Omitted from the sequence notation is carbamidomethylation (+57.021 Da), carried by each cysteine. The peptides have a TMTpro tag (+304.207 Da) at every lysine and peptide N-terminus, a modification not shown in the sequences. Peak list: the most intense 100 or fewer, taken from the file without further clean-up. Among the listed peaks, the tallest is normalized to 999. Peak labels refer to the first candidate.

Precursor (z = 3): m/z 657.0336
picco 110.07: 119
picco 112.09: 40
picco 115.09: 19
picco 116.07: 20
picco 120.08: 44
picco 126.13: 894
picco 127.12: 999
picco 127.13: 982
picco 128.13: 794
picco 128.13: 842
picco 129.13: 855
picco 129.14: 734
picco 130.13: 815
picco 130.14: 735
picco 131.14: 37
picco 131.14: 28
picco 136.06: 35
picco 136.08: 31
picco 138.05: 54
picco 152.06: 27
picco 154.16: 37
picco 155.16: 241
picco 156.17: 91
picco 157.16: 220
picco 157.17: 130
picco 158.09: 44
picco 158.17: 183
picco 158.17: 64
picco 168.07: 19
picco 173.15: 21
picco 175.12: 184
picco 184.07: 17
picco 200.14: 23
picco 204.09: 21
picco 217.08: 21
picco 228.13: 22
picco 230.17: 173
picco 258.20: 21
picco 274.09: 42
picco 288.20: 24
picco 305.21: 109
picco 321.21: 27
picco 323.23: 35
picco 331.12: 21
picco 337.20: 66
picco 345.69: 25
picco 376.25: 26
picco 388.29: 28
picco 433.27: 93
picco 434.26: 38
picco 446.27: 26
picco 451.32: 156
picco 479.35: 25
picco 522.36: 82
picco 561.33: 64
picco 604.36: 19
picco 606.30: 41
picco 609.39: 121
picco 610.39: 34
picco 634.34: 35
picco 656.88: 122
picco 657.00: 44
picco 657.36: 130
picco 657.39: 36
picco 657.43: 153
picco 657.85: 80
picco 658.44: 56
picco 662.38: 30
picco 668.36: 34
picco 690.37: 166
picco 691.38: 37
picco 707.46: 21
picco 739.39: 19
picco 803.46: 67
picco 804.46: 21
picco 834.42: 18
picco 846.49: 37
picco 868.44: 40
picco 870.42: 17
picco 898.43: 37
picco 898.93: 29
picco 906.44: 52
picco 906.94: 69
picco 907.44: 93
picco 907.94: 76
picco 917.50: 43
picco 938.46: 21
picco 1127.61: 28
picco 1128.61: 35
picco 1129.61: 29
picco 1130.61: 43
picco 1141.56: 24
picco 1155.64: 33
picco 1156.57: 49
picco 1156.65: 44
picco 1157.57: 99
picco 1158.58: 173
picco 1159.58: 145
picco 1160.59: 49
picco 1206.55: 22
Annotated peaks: 127.12 is tag reporter, 127.13 is tag reporter, 126.13 is tag reporter, 129.13 is tag reporter, 128.13 is tag reporter, 130.13 is tag reporter, 128.13 is tag reporter, 130.14 is tag reporter, 129.14 is tag reporter, 690.37 is b3+, 451.32 is y1+, 609.39 is y3+, 305.21 is tag ion, 433.27 is b1+, 522.36 is y2+, 803.46 is b4+, 561.33 is b2+, 917.50 is b5+, 691.38 is b3+ isotope, 131.14 is tag reporter, 610.39 is y3+ isotope, 662.38 is a3+, 131.14 is tag reporter, 804.46 is b4+ isotope
Rank 1: QQEINSENLSAK
Probability correct: 0.99
Runners-up: none close
Mods: only the fixed ones; Mass error: +0.8 ppm; Cleavages seen: 8 of 11; Protein match: N-alpha-acetyltransferase 16, NatA auxiliary subunit (NAA16, Q6N069); Protein's organism: Homo sapiens; Observed mass: 1968.079 Da

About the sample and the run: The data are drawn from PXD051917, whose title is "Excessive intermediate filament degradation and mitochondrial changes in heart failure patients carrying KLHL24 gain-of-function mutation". Species sampled: Homo sapiens. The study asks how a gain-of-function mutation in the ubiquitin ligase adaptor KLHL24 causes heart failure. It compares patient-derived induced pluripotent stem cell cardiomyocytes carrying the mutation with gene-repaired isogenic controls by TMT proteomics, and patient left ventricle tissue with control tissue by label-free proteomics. Protein digestion was performed with trypsin. Fragment spectra were generated by HCD and measured on Orbitrap Exploris 480.